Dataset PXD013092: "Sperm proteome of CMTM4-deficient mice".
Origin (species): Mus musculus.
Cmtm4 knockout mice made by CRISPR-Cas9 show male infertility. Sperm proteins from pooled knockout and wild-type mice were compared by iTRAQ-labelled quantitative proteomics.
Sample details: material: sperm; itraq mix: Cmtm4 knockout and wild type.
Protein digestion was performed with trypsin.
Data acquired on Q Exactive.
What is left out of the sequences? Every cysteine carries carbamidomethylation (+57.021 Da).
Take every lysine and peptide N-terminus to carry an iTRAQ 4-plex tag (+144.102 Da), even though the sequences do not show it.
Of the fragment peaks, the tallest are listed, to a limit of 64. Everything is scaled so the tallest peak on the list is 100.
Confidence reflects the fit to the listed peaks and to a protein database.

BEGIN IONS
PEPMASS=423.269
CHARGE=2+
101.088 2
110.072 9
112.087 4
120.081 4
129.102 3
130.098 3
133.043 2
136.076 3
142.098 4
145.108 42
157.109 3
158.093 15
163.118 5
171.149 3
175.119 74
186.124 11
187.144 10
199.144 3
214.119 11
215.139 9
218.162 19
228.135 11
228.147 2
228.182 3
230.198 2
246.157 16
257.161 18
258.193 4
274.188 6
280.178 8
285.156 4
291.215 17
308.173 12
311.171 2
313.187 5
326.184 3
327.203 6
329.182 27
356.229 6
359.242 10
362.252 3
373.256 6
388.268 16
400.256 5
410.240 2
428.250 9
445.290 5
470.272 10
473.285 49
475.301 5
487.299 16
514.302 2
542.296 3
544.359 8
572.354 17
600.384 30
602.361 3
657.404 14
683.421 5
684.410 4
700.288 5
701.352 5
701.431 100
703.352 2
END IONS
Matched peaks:
y1	175.119
y2	246.157
y3	359.242
b4	487.299
b5	600.384
y1-H2O	157.109
y1-NH3	158.093
y2-H2O	228.147
immonium R-NH3	112.087
cleaved tag	145.108
Peptide candidates:
- AGTIIAR: 0.40
- VGSVIAR: 0.15